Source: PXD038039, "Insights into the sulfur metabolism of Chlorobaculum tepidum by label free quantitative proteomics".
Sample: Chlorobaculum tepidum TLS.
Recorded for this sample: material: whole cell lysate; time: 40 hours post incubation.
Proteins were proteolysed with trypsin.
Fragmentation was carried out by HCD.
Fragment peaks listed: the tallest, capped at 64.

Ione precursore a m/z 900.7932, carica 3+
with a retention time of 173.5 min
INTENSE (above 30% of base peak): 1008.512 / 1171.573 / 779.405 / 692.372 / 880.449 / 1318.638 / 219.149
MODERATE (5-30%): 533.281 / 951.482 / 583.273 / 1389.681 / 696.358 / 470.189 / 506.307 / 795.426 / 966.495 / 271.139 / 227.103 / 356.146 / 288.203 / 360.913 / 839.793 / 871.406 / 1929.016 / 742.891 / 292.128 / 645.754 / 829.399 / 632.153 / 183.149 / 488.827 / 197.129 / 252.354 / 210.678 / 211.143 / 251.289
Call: FVPEENIIVGNVAFYGATSGEAFIR
Estimated probability: 0.90
Elemental formula: C125H186N30O37; Calculated mass: 2699.3595 Da; Intensity explained: 72%; Bond coverage: 11 of 24; Source protein: Glutamate synthase [NADPH] large chain (gltB, Q8KFC6); Residues: 1353-1377; Order taken from the database: F1-I7, I8-V12, G20-E21, A22-F23, I24-R25
Identified fragments: 197.129 -> int(VP), 219.149 -> a2, 227.103 -> int(PE), 271.139 -> int(VGN), 288.203 -> y2, 292.128 -> int(YGA), 356.146 -> int(PEE), 470.189 -> int(PEEN), 506.307 -> y4, 583.273 -> int(PEENI), 692.372 -> y6, 696.358 -> int(PEENII), 779.405 -> y7, 829.399 -> b7, 880.449 -> y8, 951.482 -> y9, 1008.512 -> y10, 1171.573 -> y11, 1318.638 -> y12, 1389.681 -> y13